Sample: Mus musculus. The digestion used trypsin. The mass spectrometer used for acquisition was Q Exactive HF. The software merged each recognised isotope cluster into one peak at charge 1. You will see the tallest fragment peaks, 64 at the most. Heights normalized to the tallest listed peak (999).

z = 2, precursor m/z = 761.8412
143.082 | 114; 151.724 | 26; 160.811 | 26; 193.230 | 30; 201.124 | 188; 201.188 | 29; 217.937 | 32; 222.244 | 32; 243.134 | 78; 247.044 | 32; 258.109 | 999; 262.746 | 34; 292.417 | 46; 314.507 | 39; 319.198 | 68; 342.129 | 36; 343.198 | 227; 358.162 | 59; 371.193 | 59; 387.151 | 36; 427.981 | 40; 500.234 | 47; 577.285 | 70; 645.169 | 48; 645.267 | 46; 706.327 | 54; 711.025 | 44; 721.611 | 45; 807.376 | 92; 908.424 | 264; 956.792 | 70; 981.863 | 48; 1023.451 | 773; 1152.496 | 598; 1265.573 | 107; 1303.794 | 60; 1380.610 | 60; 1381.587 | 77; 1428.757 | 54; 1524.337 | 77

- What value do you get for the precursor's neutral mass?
  1521.668 Da, calculated as (m/z − 1.00728) × 2.

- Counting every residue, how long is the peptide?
  14 residues in total.

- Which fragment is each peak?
  y_3 (319.198), y_5 (577.285), y_6 (706.327), y_7 (807.376), y_8 (908.424), y_9 (1023.451), y_10 (1152.496), y_11 (1265.573), y_12 (1380.610), b_2 (143.082), b_3 (258.109), b_4 (371.193), b_5 (500.234), y_2-NH3 (201.124), a_4 (343.198), internal LE (243.134), internal DLE (358.162)

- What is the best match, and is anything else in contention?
  - AADLEDTTEEETAK | 99%

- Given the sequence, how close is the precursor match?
  The theoretical m/z is 761.8414, which gives an error of -0.2 ppm.

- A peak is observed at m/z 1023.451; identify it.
  The ion at m/z 1023.451 is y_9, corresponding to the last 9 residues (DTTEEETAK), charge 1+.

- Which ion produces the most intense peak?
  m/z: 258.109 | Ion: b_3 | Description: the first 3 residues (AAD), charge 1+